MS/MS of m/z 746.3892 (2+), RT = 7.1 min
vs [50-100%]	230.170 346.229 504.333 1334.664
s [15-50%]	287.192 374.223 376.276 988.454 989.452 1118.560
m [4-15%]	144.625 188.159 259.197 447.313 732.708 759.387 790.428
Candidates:
  (tmt)-GSP(ox)GSAGNDGAK(tmt) (moderate)
Observed mass: 1490.764 Da
Fragment assignments: y1 = 376.28, y2 = 447.31, y3 = 504.33, y6 = 790.43, y10 = 1118.56, b1 = 287.19, b2 = 374.22, b7 = 759.39, b9 = 988.45, a1 = 259.20, a2 = 346.23, whole tag = 230.17, b9 isotope = 989.45

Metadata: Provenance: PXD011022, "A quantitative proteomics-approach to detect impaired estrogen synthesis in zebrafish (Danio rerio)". Sample from Danio rerio. Proteolytic enzyme: trypsin. Spectra were acquired on Q Exactive.